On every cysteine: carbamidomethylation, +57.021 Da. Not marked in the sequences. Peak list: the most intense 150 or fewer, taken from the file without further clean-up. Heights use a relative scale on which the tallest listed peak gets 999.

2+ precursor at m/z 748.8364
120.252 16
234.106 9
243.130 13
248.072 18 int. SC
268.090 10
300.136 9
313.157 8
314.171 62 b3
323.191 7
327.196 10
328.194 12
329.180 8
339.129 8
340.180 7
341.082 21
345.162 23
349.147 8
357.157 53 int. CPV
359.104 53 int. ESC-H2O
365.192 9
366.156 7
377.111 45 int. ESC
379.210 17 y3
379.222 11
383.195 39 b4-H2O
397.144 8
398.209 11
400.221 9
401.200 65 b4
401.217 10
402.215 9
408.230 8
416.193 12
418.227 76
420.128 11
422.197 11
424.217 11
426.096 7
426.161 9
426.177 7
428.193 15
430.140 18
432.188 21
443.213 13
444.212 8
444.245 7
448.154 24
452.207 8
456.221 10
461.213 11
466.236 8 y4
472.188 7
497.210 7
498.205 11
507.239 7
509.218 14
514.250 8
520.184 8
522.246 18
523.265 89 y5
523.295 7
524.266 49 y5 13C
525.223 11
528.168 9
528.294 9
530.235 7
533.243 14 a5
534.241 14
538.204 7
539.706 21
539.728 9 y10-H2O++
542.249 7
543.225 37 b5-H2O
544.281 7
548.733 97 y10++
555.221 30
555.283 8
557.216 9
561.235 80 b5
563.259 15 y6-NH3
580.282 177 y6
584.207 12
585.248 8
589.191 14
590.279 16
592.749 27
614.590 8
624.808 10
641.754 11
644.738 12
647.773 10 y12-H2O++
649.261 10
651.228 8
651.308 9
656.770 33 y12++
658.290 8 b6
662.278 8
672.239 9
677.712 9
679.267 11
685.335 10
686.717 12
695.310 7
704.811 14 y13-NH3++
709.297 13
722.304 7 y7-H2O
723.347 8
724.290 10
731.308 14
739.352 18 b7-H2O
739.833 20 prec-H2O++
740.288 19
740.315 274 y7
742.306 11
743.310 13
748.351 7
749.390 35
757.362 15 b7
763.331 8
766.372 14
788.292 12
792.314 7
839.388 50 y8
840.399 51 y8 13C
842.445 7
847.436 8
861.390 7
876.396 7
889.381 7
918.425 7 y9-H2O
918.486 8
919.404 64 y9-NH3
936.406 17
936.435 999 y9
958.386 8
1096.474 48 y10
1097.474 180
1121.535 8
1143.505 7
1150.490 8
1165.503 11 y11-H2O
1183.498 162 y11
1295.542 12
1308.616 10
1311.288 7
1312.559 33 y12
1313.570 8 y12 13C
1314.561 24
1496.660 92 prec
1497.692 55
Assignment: AIESCPVCGGSGFR [high]
Modified residues: only the fixed ones | Chemical formula: C61H97N19O21S2 | Mass error: +2.3 ppm | Bond coverage: 10 of 13 | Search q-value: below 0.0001 | Measured neutral mass: 1495.658 Da

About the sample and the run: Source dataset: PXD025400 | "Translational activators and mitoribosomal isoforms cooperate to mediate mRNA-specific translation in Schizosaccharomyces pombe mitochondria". The analysed material came from Schizosaccharomyces pombe 927. The study identifies translational activators (Cbp7, Cbp8) and partners controlling Cytb and Cox1 synthesis in fission yeast mitochondria. cMyc-tagged Cbp7, Mrh5 and Ppr4 were immunoprecipitated from mitochondrial extracts, with an untagged wild type as control, and co-purifying proteins were identified by LC-MS/MS. The protease here was trypsin. Acquired on timsTOF Pro.